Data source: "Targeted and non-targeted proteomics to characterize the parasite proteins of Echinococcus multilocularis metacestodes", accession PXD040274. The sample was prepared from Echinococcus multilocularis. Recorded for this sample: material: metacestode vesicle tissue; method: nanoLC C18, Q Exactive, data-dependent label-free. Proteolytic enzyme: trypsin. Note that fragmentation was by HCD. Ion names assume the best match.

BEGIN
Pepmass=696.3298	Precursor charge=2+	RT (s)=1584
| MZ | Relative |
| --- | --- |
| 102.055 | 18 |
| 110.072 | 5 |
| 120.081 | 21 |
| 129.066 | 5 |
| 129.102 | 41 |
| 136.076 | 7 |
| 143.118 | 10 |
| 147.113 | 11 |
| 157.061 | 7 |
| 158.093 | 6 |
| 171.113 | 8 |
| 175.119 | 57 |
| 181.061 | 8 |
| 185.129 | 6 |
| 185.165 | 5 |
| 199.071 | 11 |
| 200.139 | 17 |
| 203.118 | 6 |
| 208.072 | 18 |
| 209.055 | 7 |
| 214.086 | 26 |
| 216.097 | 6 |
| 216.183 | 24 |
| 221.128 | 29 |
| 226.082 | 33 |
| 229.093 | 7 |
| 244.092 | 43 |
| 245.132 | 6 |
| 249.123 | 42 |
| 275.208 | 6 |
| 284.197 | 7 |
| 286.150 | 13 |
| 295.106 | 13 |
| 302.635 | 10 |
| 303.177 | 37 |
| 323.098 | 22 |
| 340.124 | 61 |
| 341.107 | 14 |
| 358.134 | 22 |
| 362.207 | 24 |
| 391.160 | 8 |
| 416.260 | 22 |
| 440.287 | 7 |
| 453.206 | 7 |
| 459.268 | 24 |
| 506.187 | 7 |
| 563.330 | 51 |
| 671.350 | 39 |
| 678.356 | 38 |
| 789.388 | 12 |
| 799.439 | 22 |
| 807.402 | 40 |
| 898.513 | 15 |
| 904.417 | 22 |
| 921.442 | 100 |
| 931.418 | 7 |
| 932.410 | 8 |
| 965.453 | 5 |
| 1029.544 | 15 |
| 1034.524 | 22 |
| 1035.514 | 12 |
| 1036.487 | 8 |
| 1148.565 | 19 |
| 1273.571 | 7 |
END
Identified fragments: y_1 at 175.119 | y_2 at 303.177 | y_3 at 416.260 | y_4 at 563.330 | y_5 at 678.356 | y_6 at 807.402 | y_7 at 921.442 | y_8 at 1034.524 | y_9 at 1148.565 | b_2 at 244.092 | b_3 at 358.134 | y_1-NH3 at 158.093 | y_2-NH3 at 286.150 | y_6-H2O at 789.388 | y_7-NH3 at 904.417 | b_2-H2O at 226.082 | b_3-H2O at 340.124 | b_3-NH3 at 341.107 | b_4-H2O at 453.206 | a_1 at 102.055 | a_2 at 216.097 | internal-NN at 229.093 | internal-NEDF at 506.187 | immonium F at 120.081
Peptide call: ENNLNEDFIQR (near certain, 99%)
Calculated mass: 1390.6477 Da
Protein's organism: Echinococcus multilocularis
Precursor neutral mass: 1390.645 Da
Apparently also in the isolation window: TFIMVKPDGVQR, charge 2, m/z 695.88; its peaks: b_2 at 249.123 | b_3 at 362.207 | y_4 at 459.268 | y_6 at 671.350 | y_7 at 799.439 | y_8 at 898.513 | y_9 at 1029.544